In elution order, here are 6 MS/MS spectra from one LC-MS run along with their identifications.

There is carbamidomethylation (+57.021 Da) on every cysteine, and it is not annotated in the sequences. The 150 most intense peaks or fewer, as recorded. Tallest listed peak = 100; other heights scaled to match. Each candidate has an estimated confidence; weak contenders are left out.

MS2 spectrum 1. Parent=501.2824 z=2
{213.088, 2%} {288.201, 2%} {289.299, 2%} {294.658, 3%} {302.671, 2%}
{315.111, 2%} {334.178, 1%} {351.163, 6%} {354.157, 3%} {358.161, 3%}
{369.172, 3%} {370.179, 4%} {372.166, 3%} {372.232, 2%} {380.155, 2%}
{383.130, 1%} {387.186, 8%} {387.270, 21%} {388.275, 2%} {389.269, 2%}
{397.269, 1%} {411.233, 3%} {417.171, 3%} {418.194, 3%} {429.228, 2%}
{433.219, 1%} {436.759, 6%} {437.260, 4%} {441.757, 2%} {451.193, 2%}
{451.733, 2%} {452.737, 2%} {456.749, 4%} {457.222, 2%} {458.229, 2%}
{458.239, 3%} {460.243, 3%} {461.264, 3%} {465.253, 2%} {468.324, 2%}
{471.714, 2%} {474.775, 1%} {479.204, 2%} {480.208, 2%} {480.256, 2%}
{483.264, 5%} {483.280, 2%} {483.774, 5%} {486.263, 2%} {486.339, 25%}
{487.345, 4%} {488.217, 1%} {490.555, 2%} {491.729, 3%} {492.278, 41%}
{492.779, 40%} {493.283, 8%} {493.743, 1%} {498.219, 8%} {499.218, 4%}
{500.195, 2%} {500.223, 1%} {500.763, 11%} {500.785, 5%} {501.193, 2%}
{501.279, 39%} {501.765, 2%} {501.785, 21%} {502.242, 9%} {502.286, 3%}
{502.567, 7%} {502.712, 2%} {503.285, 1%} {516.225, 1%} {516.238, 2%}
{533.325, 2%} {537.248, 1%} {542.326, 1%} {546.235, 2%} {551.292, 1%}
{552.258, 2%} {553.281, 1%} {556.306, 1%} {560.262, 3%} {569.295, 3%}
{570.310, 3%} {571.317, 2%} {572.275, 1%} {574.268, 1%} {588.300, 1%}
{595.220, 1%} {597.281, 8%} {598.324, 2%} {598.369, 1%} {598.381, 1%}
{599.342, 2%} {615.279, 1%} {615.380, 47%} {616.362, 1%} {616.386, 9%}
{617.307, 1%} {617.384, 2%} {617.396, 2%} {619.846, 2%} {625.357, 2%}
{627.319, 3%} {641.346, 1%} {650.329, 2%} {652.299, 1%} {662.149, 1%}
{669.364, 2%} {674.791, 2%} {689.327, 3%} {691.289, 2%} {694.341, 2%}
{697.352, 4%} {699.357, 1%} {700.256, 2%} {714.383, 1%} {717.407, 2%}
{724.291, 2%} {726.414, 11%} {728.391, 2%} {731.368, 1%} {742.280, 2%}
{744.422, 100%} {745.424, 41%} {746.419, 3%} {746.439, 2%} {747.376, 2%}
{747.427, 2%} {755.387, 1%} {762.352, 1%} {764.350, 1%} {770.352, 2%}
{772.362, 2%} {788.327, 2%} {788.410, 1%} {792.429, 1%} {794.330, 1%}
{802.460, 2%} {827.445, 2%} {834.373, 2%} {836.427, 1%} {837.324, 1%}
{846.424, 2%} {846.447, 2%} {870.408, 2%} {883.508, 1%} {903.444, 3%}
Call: EKEEVVLR
ID confidence: high, 99%
Calculated monoisotopic mass: 1000.5553 Da
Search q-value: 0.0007
Taxon: Homo sapiens
Identified fragments: 288.201 y2, 358.161 internal EEV, 369.172 b3-H2O, 387.186 b3, 387.270 y3, 388.275 y3+i, 436.759 y7^2, 437.260 y7^2+i, 468.324 y4-H2O, 486.339 y4, 487.345 y4+i, 492.278 precursor-H2O^2, 492.779 precursor-H2O^2+i, 493.283 precursor-H2O^2+2i, 498.219 b4-H2O, 499.218 b4-H2O+i, 500.223 b4-H2O+2i, 501.279 precursor^2, 501.785 precursor^2+i, 502.286 precursor^2+2i, 516.225 b4, 597.281 b5-H2O, 615.380 y5, 616.386 y5+i, 617.384 y5+2i, 726.414 y6-H2O, 744.422 y6, 745.424 y6+i, 827.445 b7

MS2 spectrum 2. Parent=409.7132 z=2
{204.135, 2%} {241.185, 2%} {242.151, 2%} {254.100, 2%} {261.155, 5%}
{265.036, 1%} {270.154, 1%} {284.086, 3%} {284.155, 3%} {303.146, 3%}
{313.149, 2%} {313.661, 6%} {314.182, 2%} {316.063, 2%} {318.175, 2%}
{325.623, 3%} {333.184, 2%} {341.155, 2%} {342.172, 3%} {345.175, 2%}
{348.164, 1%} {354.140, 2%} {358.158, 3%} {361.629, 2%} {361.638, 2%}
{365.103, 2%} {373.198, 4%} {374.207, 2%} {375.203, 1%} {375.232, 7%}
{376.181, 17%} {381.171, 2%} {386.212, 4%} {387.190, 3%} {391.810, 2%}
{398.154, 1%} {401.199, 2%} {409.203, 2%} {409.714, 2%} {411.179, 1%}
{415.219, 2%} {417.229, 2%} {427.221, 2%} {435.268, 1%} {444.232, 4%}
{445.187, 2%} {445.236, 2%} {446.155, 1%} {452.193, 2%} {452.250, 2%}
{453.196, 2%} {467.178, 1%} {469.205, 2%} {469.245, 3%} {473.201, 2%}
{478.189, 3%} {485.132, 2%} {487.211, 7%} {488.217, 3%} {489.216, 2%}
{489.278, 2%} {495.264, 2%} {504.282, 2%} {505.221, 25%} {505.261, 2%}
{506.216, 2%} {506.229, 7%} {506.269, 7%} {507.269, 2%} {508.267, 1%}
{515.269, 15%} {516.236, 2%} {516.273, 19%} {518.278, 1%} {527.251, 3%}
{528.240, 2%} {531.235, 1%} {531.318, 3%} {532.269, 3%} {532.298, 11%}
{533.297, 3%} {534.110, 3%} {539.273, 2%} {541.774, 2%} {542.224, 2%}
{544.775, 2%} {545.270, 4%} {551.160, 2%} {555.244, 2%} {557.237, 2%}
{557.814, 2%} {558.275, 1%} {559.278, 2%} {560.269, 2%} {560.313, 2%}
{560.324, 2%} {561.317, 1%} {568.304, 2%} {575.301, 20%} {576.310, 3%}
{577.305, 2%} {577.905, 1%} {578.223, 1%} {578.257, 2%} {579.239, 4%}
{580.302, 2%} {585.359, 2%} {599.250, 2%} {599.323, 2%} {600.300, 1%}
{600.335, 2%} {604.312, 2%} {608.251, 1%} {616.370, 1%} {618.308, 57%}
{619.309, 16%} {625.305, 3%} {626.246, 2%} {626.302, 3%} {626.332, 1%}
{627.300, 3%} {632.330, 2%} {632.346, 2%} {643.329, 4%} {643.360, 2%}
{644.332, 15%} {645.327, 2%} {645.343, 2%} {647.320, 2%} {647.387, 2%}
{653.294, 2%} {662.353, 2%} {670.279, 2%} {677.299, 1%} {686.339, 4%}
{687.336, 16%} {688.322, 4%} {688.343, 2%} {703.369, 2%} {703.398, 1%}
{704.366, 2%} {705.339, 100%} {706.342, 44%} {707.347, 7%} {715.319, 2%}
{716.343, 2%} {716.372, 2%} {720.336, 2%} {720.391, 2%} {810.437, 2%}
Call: LSLEDGGK
ID confidence: high, 99%
Calculated monoisotopic mass: 817.4181 Da
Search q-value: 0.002
Taxon: Homo sapiens
Identified fragments: 204.135 y2, 261.155 y3, 358.158 internal LED, 376.181 y4, 401.199 precursor-NH3^2, 409.714 precursor^2, 487.211 y5-H2O, 488.217 y5-H2O+i, 489.216 y5-H2O+2i, 505.221 y5, 506.229 y5+i, 558.275 b5, 600.300 y6-H2O, 618.308 y6, 619.309 y6+i, 705.339 y7, 706.342 y7+i, 707.347 y7+2i

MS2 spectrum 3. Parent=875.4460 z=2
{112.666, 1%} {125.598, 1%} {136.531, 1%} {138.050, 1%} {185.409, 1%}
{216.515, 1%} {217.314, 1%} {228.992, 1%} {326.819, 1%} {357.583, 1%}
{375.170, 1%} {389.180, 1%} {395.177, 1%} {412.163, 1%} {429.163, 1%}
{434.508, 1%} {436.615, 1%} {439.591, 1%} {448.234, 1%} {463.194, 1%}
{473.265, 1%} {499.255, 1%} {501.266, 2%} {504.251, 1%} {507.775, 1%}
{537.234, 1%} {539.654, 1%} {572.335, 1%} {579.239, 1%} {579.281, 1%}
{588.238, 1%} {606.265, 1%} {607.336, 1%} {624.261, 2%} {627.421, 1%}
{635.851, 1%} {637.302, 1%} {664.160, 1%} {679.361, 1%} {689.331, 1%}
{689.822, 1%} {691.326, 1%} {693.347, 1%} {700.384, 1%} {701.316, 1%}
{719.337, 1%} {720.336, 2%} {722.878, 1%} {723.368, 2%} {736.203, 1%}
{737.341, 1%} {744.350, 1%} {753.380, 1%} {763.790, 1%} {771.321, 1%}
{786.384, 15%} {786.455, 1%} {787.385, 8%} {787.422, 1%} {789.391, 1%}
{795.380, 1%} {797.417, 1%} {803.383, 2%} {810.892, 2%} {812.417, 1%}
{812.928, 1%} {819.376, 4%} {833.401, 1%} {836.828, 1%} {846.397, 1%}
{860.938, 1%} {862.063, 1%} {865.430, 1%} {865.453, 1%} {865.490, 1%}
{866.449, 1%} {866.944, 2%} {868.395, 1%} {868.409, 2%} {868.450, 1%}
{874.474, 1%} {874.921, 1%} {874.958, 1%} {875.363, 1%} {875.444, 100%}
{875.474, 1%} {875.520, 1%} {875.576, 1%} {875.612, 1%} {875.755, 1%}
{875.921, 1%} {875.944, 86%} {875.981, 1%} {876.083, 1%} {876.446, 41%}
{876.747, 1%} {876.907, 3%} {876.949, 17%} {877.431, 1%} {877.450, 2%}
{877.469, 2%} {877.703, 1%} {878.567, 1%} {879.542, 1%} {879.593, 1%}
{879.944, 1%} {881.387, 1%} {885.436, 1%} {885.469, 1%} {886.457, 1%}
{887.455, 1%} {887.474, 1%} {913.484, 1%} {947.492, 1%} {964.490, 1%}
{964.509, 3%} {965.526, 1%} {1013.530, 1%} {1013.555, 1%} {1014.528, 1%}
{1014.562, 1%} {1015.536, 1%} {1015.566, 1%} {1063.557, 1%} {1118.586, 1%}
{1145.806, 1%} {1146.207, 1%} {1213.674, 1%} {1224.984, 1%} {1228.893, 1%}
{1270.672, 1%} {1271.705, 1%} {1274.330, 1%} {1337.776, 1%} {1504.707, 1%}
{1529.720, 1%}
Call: ASFSSGSLKVPGGAGGGSAR
ID confidence: high, 99%
Calculated monoisotopic mass: 1748.8806 Da
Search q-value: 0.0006
Identified fragments: 375.170 b4-H2O, 504.251 y6, 537.234 b6, 607.336 y14^2, 624.261 b7, 635.851 y15^2, 679.361 y16^2, 689.331 y9, 719.337 b8-H2O, 722.878 y17^2, 737.341 b8, 744.350 b18-NH3^2, 786.384 y10, 787.385 y10+i, 787.422 y18-H2O^2, 865.430 b9, 866.449 precursor-H2O^2, 866.944 precursor-NH3^2, 868.409 y11-NH3, 875.444 precursor^2, 885.469 y11, 947.492 b10-NH3, 964.509 b10, 1013.555 y12, 1014.562 y12+i, 1118.586 b12, 1213.674 y14, 1270.672 y15

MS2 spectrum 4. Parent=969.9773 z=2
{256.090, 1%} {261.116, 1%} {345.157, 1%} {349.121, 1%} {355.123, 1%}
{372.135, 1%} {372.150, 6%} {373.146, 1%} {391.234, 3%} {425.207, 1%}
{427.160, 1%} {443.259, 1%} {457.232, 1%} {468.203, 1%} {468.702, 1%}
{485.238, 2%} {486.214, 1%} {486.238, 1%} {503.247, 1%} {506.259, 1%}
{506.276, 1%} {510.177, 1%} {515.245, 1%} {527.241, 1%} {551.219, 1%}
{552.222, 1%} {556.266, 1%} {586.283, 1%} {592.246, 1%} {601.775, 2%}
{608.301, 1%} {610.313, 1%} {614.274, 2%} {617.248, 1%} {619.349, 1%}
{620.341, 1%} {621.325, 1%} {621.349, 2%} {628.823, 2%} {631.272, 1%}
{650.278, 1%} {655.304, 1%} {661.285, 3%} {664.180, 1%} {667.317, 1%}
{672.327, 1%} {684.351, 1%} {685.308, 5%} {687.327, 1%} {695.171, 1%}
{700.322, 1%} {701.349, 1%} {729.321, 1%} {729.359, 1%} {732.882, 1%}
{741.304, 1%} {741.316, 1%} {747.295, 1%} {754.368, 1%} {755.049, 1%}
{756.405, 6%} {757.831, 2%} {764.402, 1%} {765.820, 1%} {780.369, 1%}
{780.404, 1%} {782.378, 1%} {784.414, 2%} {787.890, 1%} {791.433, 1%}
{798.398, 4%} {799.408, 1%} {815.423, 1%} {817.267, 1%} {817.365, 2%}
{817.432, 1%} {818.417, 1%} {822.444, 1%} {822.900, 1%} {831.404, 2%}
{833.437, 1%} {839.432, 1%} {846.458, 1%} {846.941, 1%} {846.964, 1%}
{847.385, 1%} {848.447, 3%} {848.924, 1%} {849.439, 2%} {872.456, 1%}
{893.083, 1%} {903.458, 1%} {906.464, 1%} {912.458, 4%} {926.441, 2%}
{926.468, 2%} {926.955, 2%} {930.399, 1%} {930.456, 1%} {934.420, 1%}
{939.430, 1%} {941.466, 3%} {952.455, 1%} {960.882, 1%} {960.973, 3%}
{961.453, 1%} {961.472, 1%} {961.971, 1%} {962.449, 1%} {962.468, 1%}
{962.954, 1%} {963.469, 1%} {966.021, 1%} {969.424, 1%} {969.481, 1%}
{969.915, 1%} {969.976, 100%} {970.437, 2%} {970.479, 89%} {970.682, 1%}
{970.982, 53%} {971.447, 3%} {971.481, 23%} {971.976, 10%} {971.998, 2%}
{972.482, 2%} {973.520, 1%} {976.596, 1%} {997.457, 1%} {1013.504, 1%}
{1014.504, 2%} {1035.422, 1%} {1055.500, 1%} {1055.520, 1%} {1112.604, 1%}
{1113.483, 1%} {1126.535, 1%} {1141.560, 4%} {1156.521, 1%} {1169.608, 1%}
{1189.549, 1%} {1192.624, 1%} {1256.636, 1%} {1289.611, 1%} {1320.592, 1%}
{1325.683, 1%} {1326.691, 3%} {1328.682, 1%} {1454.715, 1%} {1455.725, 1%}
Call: DQQLEALQQEHLDLMK
ID confidence: high, 99%
Calculated monoisotopic mass: 1937.9517 Da
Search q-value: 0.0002
Taxon: Homo sapiens
Identified fragments: 355.123 b3-NH3, 372.150 b3, 391.234 y3, 468.203 b4-NH3, 485.238 b4, 486.238 b4+i, 506.259 y4, 586.283 a5, 614.274 b5, 619.349 y5, 667.317 b6-H2O, 685.308 b6, 756.405 y6, 780.404 b7-H2O, 784.414 y13^2, 798.398 b7, 799.408 b7+i, 822.900 b14-NH3^2, 831.404 b14^2, 839.432 y14-H2O^2, 848.447 y14^2, 903.458 y15-H2O^2, 912.458 y15^2, 926.468 b8, 960.973 precursor-H2O^2, 961.453 precursor-NH3^2, 961.472 precursor-H2O^2+i, 961.971 precursor-H2O^2+2i, 962.468 precursor-H2O^2+3i, 969.976 precursor^2, 970.479 precursor^2+i, 970.982 precursor^2+2i, 971.481 precursor^2+3i, 1013.504 y8, 1141.560 y9, 1320.592 b11, 1325.683 y11, 1454.715 y12, 1455.725 y12+i

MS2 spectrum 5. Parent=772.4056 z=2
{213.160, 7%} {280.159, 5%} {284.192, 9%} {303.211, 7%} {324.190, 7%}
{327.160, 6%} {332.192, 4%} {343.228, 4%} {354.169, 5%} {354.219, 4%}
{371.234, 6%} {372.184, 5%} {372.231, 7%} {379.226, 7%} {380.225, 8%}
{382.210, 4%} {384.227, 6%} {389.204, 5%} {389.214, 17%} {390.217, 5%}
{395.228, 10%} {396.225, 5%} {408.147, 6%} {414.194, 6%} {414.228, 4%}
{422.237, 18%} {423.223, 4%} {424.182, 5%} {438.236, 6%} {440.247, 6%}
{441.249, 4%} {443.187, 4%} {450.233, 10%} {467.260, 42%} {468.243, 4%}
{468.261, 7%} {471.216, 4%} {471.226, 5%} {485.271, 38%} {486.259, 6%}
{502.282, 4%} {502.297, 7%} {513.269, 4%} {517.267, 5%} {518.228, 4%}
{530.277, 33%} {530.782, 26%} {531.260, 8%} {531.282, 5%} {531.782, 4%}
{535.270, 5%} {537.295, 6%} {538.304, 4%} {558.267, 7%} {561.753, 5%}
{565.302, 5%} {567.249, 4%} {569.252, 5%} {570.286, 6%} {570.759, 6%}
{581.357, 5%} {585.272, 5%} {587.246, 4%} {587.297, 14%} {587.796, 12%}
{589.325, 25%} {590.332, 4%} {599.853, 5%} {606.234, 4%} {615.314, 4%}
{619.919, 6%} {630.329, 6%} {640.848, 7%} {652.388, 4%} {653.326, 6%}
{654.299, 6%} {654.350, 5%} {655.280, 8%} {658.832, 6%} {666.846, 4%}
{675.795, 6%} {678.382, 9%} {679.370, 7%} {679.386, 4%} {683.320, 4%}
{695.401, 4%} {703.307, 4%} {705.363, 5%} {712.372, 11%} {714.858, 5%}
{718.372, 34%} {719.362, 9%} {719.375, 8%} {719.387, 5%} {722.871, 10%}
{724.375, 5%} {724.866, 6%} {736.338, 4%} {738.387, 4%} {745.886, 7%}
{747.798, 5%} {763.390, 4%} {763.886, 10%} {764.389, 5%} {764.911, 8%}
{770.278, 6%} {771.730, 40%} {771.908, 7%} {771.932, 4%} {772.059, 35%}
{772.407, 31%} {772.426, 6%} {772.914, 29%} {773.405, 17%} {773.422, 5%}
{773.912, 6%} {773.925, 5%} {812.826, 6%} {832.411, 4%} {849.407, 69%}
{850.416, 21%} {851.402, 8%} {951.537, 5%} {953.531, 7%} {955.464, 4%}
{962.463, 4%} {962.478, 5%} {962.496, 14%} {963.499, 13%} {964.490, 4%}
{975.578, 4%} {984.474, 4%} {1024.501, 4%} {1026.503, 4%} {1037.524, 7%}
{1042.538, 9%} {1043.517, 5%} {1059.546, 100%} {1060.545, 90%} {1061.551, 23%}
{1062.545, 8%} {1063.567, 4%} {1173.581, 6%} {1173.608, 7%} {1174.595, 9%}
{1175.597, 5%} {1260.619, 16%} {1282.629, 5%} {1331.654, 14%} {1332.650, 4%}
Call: VLASNPIMESIGNAK
ID confidence: high, 99%
Calculated monoisotopic mass: 1542.8076 Da
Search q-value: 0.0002
Taxon: Homo sapiens
Identified fragments: 213.160 b2, 284.192 b3, 332.192 y3, 371.234 b4, 372.184 y4-NH3, 389.214 y4, 390.217 y4+i, 467.260 b5-H2O, 468.243 b5-NH3, 468.261 b5-H2O+i, 471.226 internal PIME, 485.271 b5, 502.297 y5, 530.277 y10^2, 530.782 y10^2+i, 531.282 y10^2+2i, 531.782 y10^2+3i, 565.302 b6-NH3, 587.297 y11^2, 587.796 y11^2+i, 589.325 y6, 590.332 y6+i, 678.382 b7-NH3, 679.386 b7-NH3+i, 695.401 b7, 718.372 y7, 719.375 y7+i, 722.871 y14^2, 763.390 precursor-H2O^2, 763.886 precursor-NH3^2, 764.389 precursor-NH3^2+i, 772.407 precursor^2, 772.914 precursor^2+i, 773.422 precursor^2+2i, 773.925 precursor^2+3i, 849.407 y8, 850.416 y8+i, 962.496 y9, 963.499 y9+i, 1024.501 b10-H2O, 1042.538 b10, 1059.546 y10, 1060.545 y10+i, 1061.551 y10+2i, 1062.545 y10+3i, 1173.581 y11, 1260.619 y12, 1331.654 y13, 1332.650 y13+i

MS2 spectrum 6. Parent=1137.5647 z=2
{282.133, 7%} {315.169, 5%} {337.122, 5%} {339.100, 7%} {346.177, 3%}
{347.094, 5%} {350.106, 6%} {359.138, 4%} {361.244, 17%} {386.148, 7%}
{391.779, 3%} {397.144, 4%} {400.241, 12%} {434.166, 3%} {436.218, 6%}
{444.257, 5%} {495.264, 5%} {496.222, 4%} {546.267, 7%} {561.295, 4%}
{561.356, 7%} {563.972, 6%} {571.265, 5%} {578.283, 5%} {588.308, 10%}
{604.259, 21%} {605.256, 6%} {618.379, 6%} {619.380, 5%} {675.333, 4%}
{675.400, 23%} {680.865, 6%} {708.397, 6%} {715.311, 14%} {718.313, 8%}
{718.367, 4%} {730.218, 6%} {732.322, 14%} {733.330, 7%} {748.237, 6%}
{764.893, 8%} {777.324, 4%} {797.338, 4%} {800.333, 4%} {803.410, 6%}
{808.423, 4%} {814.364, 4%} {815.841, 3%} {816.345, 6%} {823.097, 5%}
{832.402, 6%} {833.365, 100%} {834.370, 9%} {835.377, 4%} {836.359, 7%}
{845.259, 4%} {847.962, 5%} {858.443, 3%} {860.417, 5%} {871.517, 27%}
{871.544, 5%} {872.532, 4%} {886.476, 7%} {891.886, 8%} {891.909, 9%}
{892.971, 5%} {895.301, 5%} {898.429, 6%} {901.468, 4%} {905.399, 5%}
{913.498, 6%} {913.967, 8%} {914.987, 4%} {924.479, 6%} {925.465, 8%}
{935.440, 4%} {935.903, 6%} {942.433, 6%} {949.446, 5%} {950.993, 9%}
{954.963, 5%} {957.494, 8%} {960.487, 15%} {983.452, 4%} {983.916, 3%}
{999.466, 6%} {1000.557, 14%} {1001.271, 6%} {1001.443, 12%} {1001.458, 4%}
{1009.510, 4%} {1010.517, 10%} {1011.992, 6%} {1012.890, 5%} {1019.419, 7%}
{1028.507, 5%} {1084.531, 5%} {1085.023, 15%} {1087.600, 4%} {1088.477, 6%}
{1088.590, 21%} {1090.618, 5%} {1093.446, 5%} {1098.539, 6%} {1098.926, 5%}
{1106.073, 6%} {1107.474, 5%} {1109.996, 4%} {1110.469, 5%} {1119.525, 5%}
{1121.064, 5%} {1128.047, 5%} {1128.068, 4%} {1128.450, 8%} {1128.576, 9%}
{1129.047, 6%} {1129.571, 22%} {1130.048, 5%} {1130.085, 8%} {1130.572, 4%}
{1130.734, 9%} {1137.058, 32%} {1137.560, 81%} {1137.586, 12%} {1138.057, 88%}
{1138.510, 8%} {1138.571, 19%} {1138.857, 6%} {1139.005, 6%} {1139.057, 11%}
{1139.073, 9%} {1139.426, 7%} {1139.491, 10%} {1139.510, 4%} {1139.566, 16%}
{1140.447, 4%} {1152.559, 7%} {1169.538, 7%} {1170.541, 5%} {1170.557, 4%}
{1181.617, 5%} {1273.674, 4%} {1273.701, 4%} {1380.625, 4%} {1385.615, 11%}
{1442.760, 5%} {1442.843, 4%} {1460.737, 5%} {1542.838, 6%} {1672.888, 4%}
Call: (ac)-DVVM(ox)TQTPASVSEPVGGTVTIK
ID confidence: fairly high, 90%
Calculated monoisotopic mass: 2273.1461 Da
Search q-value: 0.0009
Identified fragments: 346.177 internal VVM(ox), 361.244 y3, 561.356 y5, 571.265 internal PASVSE, 604.259 b5, 618.379 y6, 619.380 y6+i, 675.400 y7, 732.322 b6, 733.330 b6+i, 816.345 b7-NH3, 833.365 b7, 834.370 b7+i, 835.377 b7+2i, 871.517 y9, 886.476 y18^2, 950.993 y19-H2O^2, 983.452 b9-H2O, 1000.557 y10, 1001.443 b9, 1009.510 y20^2, 1087.600 y11, 1088.477 b10, 1128.576 precursor-H2O^2, 1129.047 precursor-NH3^2, 1169.538 b11-H2O, 1170.541 b11-H2O+i, 1273.701 y13, 1385.615 b13-H2O, 1542.838 y16

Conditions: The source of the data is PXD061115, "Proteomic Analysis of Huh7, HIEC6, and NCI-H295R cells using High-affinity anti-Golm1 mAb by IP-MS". Sample source (organism): Homo sapiens. Sample details: strain: HIEC-6; treatment: control IgG pull-down; extract: immunoprecipitation. The proteins were cleaved with trypsin. Mass spectrometer: Bruker Daltonics timsTOF series.